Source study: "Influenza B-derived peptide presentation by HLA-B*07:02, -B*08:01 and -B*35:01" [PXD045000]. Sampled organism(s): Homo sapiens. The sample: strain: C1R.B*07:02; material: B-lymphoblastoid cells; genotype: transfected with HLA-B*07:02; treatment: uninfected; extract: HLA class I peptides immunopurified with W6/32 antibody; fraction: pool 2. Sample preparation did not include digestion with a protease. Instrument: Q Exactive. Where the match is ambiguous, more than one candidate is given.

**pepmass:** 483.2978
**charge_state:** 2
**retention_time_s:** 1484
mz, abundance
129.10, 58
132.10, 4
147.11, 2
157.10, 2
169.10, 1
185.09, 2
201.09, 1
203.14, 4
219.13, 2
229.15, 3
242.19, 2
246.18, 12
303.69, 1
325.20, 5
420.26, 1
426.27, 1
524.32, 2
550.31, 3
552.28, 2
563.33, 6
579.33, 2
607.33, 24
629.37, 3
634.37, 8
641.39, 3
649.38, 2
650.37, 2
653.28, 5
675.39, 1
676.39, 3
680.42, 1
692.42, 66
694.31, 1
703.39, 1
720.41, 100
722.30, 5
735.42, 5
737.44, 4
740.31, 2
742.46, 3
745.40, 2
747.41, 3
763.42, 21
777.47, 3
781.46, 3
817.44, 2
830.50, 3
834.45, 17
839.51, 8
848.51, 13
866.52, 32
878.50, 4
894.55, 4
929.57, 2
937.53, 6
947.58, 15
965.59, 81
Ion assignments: y2 (246.18) | y7 (641.39) | y9 (894.55) | b2 (169.10) | b3 (325.20) | b6 (550.31) | b7 (607.33) | b8 (720.41) | b9 (848.51) | y2-NH3 (229.15) | b8-NH3 (703.39) | b9-H2O (830.50) | a8 (692.42) | prec (965.59)
Peptide call: APRPGAGLKV
Posterior probability: 0.99
Other possibilities: none in contention
PTMs: none; Matched intensity: 55%; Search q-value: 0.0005; From protein: DNA repair-scaffolding protein (SPIDR, Q14159); Precursor neutral mass: 964.581 Da
Probable second peptide in the scan: SPKLHAEAI/2 at m/z 483.27, with y1 (132.10) | b2 (185.09) | y2 (203.14) | b4 (426.27) | b5 (563.33) | b6 (634.37) | b8 (834.45)